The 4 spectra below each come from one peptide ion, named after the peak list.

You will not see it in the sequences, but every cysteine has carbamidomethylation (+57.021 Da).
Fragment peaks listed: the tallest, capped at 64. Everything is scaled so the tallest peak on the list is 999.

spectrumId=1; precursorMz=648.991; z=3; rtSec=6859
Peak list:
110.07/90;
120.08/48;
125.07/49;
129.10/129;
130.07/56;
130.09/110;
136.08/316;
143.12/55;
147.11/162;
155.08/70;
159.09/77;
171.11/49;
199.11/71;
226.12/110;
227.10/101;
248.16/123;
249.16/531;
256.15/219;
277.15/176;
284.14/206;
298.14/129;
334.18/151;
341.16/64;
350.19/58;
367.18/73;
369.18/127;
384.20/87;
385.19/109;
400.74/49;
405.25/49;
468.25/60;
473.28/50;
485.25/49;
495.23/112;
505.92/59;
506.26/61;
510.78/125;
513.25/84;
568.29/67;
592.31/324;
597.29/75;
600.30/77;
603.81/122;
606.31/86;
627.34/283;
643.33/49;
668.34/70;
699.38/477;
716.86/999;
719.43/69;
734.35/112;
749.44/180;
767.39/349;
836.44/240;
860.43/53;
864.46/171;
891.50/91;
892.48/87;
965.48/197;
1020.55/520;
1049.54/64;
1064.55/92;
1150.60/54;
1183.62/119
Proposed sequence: AGPWTPEAAVEHPEAVRQ (almost certain)
Theoretical neutral mass: 1943.9490 Da
Residues the ladder does not order: A1-G2, P13-E14, A15-Q18
Fragment annotation:
  473.28 y4
  699.38 y6
  350.19 y6 2+
  836.44 y7
  965.48 y8
  1064.55 y9
  568.29 y10 2+
  603.81 y11 2+
  668.34 y12 2+
  716.86 y13 2+
  767.39 y14 2+
  860.43 y15 2+
  606.31 y16 3+
  226.12 b3
  513.25 b5
  495.23 b5-H2O
  485.25 a5
  298.14 internal PEA
  367.18 internal PWT-H2O
  369.18 internal PEAA
  385.19 internal PWT
  468.25 internal PEAAV
  597.29 internal PEAAVE
  110.07 H immonium
  159.09 W immonium
Further peaks fit a co-eluting peptide: IYGVDTRMLTK (2+, m/z 648.85): y1 147.11, y2 248.16, b2 277.15, b3 334.18, y6 749.44, y7 864.46, y9 1020.55, b10 1150.60, y10 1183.62

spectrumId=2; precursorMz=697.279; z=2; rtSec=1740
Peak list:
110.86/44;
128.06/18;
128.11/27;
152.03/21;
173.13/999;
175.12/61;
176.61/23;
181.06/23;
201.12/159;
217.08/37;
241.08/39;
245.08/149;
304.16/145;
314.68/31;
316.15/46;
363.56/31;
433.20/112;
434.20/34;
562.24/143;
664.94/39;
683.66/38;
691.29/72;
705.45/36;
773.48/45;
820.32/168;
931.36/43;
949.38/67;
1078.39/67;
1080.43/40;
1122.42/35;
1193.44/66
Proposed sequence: SLDEEEEEEER (almost certain)
Theoretical neutral mass: 1392.5529 Da
Residues the ladder does not order: S1-L2
Fragment annotation:
  175.12 y1
  304.16 y2
  433.20 y3
  562.24 y4
  691.29 y5
  820.32 y6
  949.38 y7
  1193.44 y9
  201.12 b2
  316.15 b3
  931.36 y7-H2O
  173.13 a2
  217.08 internal DE-CO
  245.08 internal DE

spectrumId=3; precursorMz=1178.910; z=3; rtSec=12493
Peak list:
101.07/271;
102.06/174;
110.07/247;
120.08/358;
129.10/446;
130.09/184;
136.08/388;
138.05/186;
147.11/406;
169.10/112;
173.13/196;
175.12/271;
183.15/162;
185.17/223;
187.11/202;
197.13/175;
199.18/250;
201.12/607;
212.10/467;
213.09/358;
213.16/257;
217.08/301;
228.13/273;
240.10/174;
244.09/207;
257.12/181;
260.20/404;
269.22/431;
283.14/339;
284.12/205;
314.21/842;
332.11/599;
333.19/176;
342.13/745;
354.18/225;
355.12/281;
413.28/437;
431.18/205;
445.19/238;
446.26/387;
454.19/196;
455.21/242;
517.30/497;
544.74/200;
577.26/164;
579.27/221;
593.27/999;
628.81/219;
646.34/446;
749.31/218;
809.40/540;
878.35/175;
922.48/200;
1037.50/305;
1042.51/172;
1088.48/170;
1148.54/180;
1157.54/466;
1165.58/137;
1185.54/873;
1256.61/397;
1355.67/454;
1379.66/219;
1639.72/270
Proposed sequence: LLQGTREEDDVVSEDLVQQDVQDLYEAGELK with an M+1 precursor (highly likely)
Theoretical neutral mass: 3532.7057 Da
Residues the ladder does not order: L1-D9, S13-Q19, D20-V21, G28-E29
Fragment annotation:
  147.11 y1
  260.20 y2
  446.26 y4
  517.30 y5
  646.34 y6
  809.40 y7
  922.48 y8
  1037.50 y9
  1165.58 y10
  1379.66 y12
  1042.51 b9
  1157.54 b10
  579.27 b10 2+
  1256.61 b11
  628.81 b11 2+
  1355.67 b12
  129.10 y1-H2O
  130.09 y1-NH3
  1148.54 y10-NH3
  199.18 a2
  332.11 internal SED
  431.18 internal VSED
  445.19 internal SEDL
  101.07 Q immonium
  102.06 E immonium
  136.08 Y immonium

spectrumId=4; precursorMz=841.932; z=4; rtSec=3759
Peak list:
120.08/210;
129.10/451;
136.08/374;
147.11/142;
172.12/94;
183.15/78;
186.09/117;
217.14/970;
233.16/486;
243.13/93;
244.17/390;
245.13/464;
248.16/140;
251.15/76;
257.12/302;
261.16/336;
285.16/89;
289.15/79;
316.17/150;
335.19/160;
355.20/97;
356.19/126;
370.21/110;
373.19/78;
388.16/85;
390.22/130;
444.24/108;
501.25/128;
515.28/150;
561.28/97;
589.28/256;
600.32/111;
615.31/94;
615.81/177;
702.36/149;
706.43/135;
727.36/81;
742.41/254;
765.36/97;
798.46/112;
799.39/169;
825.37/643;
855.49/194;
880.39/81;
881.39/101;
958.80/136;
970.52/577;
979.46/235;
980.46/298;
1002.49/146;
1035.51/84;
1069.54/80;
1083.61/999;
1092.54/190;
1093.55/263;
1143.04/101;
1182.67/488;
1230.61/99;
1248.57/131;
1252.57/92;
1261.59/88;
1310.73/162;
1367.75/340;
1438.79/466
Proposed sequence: VNERNARAAVAGEDGRM[+15.9949]IAGQVLDINLAAEPK (highly likely)
Theoretical neutral mass: 3363.7317 Da
Residues the ladder does not order: V1-D14, G15-I18, N26-L27, A29-E30
Fragment annotation:
  147.11 y1
  244.17 y2
  444.24 y4
  515.28 y5
  742.41 y7
  855.49 y8
  970.52 y9
  1083.61 y10
  1182.67 y11
  1310.73 y12
  1367.75 y13
  1438.79 y14
  727.36 b14 2+
  129.10 y1-H2O
  355.20 y3-H2O
  1069.54 y20-H2O 2+
  257.12 internal AGQ
  285.16 internal GQV
  356.19 internal AGQV
  370.21 internal IAGQ

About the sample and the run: Species sampled: Homo sapiens. Which fragmentation method? HCD.